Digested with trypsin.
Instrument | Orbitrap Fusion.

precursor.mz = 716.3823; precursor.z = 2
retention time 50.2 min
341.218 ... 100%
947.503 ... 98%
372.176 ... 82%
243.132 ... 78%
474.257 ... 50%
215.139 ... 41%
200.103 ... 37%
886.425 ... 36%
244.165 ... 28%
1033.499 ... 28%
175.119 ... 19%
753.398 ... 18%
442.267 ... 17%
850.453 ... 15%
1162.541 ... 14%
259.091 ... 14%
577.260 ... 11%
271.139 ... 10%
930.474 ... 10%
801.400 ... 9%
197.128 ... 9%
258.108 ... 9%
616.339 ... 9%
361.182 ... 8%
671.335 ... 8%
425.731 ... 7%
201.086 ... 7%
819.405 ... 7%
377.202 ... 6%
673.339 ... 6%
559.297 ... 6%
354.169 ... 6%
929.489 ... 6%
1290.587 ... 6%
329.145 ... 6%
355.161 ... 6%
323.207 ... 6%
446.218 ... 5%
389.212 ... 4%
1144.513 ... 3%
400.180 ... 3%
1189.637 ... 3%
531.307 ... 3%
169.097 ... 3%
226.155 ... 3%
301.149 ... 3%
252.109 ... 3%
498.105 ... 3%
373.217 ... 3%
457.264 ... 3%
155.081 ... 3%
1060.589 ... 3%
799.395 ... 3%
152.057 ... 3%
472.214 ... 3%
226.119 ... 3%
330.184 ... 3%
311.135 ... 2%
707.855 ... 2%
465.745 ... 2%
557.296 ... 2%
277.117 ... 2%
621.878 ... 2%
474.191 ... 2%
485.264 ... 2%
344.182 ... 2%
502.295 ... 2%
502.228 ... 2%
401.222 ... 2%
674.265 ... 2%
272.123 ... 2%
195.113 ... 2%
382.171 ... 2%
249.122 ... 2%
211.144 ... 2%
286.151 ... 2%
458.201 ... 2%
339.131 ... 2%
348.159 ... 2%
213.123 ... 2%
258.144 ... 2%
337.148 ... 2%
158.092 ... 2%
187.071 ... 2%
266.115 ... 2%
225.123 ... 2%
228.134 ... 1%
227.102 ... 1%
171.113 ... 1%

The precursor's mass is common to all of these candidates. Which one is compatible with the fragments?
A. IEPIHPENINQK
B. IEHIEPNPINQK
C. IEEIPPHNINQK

Pick C, IEEIPPHNINQK. Matched b and y ions per candidate: 7 for A, 6 for B and 16 for C.

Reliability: 99%
Peak labels:
- y(3) +NQK, 389.212
- y(4) +I, 502.295
- y(5) +N, 616.339
- y(6) +H, 753.398
- y(6)++, 377.202
- y(7) +P, 850.453
- y(7)++, 425.731
- y(8) +P, 947.503
- y(8)++, 474.257
- y(9) +I, 1060.589
- y(10) +E, 1189.637
- b(2) +IE, 243.132
- b(3) +E, 372.176
- b(4) +I, 485.264
- b(8), 930.474
- b(8)++, 465.745
- y(2)-NH3, 258.144
- b(2)-H2O, 225.123
- b(3)-H2O, 354.169
- a(2), 215.139
- a(3), 344.182
- a(4), 457.264
- internal PP, 195.113
- internal IP, 211.144
- internal NI, 228.134
- internal HN, 252.109
- internal EE, 259.091
- internal PPHN, 446.218
- internal PPHNI, 559.297
- internal PPHNIN, 673.339
Probably co-isolated: AAGAEFSQNDTPPK, charge 2, m/z 716.84; its peaks: b(3) 200.103, y(2) 244.165, b(4) 271.139, y(3) 341.218, b(5) 400.180, y(4) 442.267, y(5) 557.296, y(6) 671.335, y(7) 799.395, y(8) 886.425, y(9) 1033.499, y(10) 1162.541, y(12) 1290.587